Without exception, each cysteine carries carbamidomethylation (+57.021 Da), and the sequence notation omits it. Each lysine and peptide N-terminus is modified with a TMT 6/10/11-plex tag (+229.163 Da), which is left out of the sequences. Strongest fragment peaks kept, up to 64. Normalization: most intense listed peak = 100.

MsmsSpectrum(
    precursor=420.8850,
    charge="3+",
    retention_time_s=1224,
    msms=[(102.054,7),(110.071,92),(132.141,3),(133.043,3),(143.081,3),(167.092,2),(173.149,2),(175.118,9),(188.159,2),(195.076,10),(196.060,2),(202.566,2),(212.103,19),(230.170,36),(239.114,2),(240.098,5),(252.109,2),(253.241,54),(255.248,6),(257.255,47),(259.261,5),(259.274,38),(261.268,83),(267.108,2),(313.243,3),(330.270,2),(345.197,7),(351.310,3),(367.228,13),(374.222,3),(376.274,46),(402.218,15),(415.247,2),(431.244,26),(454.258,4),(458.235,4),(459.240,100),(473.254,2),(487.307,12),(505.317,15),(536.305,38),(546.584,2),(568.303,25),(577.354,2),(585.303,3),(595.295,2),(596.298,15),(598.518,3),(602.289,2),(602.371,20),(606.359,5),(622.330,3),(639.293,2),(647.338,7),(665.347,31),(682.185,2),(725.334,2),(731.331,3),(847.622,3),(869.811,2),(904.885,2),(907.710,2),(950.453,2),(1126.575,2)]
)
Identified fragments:
102.054 imm E
110.071 imm H
133.043 imm C(cam)
230.170 intact tag
239.114 internal-HE-CO
252.109 internal-GGH
267.108 internal-HE
345.197 b1
374.222 a2
376.274 y1
402.218 b2
431.244 a3
459.240 b3
536.305 y2
568.303 a4
596.298 b4
647.338 y3-H2O
665.347 y3
725.334 b5
What it could be:
1. DGGHECK - 99%
Monoisotopic mass: 1259.6334 Da | Mass error: -0.2 ppm | Backbone bonds with an ion: 6 of 6 | Protein: Phospholipase A2 (MGAL_10B092306A, A0A8B6BLZ3) | Residues the ladder does not order: none

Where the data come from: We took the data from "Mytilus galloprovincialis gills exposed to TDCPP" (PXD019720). Source organism: Mytilus galloprovincialis. The sample: run type: fraction series; material: gills; mixed conditions: control, solvent control (acetone) and TDCPP 10 µg/L at 7 and 28 days; extract: high pH reversed-phase peptide fraction; fraction: fraction 1. The protease used was trypsin. Tandem mass spectra were obtained on LTQ Orbitrap Elite.